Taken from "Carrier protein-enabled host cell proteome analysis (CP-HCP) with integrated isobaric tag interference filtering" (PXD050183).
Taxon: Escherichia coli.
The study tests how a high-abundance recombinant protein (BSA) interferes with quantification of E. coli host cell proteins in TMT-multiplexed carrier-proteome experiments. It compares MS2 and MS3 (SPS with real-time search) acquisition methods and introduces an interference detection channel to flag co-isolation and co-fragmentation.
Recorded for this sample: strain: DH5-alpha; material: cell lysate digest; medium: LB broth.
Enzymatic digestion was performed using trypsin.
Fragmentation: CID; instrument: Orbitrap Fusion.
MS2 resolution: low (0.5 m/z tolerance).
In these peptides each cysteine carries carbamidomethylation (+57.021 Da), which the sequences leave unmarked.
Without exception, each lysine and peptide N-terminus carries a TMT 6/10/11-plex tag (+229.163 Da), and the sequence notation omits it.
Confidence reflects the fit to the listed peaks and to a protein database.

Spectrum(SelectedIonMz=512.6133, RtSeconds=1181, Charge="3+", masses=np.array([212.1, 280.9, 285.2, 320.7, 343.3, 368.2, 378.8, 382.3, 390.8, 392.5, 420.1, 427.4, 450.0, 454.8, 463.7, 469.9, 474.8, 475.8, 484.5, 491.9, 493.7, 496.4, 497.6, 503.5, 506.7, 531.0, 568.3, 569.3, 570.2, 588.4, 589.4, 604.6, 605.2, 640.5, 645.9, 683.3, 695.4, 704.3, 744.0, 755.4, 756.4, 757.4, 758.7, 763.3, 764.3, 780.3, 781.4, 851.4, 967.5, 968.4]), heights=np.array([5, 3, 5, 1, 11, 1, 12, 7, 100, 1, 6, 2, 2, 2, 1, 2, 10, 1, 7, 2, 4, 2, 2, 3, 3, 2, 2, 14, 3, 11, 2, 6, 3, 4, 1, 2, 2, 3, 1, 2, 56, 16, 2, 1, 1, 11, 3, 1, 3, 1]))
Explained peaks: 285.2 is y5^2+ | 343.3 is y3 or b4^2+ | 378.8 is b5^2+ | 390.8 is y7^2+ | 474.8 is y9^2+ | 506.7 is prec-H2O^3+ | 569.3 is y5 | 683.3 is y6 | 756.4 is b5 | 757.4 is b5 isotope | 780.3 is y7 | 781.4 is y7 isotope | 851.4 is y8 | 967.5 is b7 | 968.4 is b7 isotope
Call: MNLPAPNPEAPR
Confidence: 0.99
Mods: only the fixed ones; Precursor error: +3.4 ppm; Explained intensity: 72%; Bonds covered: 5 of 11; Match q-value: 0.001; Source protein: Acetyl-coenzyme A carboxylase carboxyl transferase subunit beta (accD, P0A9Q6); Residues: 278-289; Protein's organism: Escherichia coli; Cleavage: one end was not made by the enzyme; Stretches of unproven order: M1-L3, P8-R12